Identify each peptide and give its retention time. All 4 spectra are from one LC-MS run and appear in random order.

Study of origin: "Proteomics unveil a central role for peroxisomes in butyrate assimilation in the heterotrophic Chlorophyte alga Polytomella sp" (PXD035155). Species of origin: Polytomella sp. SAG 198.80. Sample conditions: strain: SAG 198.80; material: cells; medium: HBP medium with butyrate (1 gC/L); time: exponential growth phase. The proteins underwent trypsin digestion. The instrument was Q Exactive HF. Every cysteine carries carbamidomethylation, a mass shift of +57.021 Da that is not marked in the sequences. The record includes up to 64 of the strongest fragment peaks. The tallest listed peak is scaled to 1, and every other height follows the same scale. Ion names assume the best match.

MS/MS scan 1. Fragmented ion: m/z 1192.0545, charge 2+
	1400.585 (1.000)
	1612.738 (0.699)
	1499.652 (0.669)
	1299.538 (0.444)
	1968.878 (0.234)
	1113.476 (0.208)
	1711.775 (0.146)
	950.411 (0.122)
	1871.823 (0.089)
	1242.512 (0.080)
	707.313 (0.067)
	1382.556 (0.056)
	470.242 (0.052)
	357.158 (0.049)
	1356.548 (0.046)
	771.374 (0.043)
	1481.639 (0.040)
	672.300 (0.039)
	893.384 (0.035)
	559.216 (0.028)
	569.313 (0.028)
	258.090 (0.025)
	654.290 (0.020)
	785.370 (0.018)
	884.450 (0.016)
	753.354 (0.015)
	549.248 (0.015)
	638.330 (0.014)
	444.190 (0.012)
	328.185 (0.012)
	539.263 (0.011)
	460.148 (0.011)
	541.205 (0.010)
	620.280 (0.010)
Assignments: {"int PC": 258.090, "b3": 328.185, "int PCV": 357.158, "int SPCV": 444.190, "int DSPC": 460.148, "int PCVL": 470.242, "y4": 549.248, "int PCVLV": 569.313, "y5": 620.280, "b6-H2O": 654.290, "b6": 672.300, "y6": 707.313, "b7-H2O": 753.354, "b7": 771.374, "b8": 884.450, "y7": 893.384, "y8": 950.411, "y9": 1113.476, "y10": 1242.512, "y11": 1299.538, "y12": 1400.585, "y13-H2O": 1481.639, "y13": 1499.652, "y14": 1612.738, "y16": 1871.823, "y17": 1968.878}
Peptide candidates: {"IVDSPCVLVTGEYGWSANMER": "99%"}
tR = 44.3 min

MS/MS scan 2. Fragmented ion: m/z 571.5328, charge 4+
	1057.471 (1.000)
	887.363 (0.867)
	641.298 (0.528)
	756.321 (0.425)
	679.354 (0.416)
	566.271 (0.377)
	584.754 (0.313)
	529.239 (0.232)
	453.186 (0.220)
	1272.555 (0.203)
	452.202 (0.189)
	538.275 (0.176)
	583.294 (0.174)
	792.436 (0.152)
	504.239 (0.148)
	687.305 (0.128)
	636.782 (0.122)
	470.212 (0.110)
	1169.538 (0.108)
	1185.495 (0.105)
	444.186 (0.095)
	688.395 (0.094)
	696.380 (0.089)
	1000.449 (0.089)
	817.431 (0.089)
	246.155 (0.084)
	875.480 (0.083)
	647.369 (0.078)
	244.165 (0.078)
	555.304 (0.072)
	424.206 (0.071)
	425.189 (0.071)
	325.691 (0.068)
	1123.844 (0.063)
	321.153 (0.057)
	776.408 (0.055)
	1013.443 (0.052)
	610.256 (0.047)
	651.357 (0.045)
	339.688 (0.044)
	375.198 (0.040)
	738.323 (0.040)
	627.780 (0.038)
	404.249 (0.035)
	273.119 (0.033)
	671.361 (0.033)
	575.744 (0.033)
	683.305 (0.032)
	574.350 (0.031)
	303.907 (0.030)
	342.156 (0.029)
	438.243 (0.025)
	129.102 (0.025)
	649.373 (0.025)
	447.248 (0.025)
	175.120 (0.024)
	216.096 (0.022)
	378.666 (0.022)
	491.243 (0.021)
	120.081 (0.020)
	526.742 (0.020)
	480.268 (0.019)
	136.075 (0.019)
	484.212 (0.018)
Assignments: {"imm. F": 120.081, "y1": 175.120, "int SQ": 216.096, "y2": 246.155, "int SQG": 273.119, "y5++": 321.153, "b6-H2O++": 339.688, "int FGH": 342.156, "y3": 375.198, "y6++": 378.666, "y7++": 444.186, "b8-NH3++": 447.248, "b4-H2O": 452.202, "b4-NH3": 453.186, "b4": 470.212, "y4": 504.239, "y9++": 529.239, "a5": 555.304, "b5-NH3": 566.271, "b5": 583.294, "y10-NH3++": 584.754, "y11-H2O++": 627.780, "y11++": 636.782, "y5": 641.298, "b6-NH3": 679.354, "y12++": 687.305, "b6": 696.380, "y6": 756.321, "b7-NH3": 792.436, "y7": 887.363, "y8": 1000.449, "y9": 1057.471, "y11": 1272.555}
Peptide candidates: {"QFGHIILTTSQGIMDHEEAR": "99%"}
tR = 31.6 min

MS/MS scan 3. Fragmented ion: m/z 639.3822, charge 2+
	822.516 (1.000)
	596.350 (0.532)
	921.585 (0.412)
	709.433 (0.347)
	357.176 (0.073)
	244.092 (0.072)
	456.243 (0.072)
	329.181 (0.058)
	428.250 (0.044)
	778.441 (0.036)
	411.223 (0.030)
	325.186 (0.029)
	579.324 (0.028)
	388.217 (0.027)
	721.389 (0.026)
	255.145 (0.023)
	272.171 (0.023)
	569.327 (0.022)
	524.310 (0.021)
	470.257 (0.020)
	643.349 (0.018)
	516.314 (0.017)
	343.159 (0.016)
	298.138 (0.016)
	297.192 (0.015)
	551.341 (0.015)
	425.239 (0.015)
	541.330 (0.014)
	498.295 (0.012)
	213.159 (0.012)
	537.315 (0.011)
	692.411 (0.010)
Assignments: {"int LV": 213.159, "b3": 244.092, "y2-NH3": 255.145, "y2": 272.171, "int PAGV": 325.186, "a4": 329.181, "b4": 357.176, "a5": 428.250, "b5": 456.243, "a6": 541.330, "b6": 569.327, "y6-NH3": 579.324, "y6": 596.350, "y7-NH3": 692.411, "y7": 709.433, "y8": 822.516, "y9": 921.585}
Peptide candidates: {"GADLVIIPAGVPR": "99%"}
tR = 38.0 min

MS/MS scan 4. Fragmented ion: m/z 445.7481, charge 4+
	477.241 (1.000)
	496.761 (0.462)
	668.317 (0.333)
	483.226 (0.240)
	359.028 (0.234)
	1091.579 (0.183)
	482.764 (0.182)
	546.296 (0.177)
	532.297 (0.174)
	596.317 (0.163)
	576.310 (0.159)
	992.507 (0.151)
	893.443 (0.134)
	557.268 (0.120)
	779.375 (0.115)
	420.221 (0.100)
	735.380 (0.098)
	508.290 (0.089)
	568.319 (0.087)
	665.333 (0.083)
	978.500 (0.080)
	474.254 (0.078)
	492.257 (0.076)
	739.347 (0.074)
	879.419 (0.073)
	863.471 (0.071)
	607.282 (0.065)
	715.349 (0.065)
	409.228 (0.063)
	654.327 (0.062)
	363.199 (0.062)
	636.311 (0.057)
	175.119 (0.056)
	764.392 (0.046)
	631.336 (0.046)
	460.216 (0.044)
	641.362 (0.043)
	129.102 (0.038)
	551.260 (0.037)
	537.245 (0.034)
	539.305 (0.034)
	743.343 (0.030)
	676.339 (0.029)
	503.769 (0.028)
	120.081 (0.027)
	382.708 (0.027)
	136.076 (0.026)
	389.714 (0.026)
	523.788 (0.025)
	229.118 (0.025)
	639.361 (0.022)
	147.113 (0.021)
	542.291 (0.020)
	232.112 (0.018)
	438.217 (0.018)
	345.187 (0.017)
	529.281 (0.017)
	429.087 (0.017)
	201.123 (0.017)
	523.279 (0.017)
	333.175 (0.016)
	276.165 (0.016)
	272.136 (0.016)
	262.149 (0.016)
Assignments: {"y1": 175.119, "a2": 201.123, "b2": 229.118, "y2": 276.165, "y3-H2O": 345.187, "y3": 363.199, "b7++": 389.714, "y4": 420.221, "b8-H2O++": 438.217, "y5-NH3": 460.216, "y5": 477.241, "b9++": 496.761, "b5": 542.291, "b10++": 546.296, "y6": 576.310, "b6": 641.362, "b8": 893.443, "b9": 992.507, "b10": 1091.579}
Peptide candidates: {"LDKGQVHDVVLVGGSTR": "99%"}
tR = 14.1 min